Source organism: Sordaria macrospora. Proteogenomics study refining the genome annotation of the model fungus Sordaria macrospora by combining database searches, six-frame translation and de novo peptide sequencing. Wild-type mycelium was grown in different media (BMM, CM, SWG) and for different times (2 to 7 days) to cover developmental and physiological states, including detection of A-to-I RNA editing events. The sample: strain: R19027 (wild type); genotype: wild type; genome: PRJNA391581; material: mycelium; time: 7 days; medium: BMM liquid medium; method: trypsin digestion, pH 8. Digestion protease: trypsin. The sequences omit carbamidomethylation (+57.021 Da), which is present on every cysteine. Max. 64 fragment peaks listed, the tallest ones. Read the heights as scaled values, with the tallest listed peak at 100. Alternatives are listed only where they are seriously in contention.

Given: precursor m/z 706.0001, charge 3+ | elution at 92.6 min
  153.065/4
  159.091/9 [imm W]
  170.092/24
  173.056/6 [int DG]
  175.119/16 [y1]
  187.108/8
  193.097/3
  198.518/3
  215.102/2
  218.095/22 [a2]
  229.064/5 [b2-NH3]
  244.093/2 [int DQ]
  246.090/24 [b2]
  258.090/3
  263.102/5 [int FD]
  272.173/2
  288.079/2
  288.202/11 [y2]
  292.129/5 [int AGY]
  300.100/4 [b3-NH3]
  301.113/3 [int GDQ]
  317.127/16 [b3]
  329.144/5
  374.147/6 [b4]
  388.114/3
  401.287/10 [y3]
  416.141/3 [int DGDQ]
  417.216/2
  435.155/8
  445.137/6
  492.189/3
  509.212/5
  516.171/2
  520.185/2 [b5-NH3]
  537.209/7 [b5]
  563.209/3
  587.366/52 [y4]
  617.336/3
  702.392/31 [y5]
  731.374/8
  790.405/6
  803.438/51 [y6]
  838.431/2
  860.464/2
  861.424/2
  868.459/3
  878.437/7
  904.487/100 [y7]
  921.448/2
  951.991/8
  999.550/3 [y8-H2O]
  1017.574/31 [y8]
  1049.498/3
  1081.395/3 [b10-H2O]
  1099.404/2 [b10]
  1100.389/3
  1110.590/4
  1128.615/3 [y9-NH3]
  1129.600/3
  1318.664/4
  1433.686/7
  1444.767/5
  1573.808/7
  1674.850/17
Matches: {"NMAGYFDGDQLTTDWLLR": "99%"}
Chemical formula: C94H138N24O30S
Calculated monoisotopic mass: 2114.9731 Da
Mass error: +2.5 ppm
Share of listed intensity explained: 70%
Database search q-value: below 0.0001
Organism: Sordaria macrospora
Order taken from the database: N1-M2, F6-Q10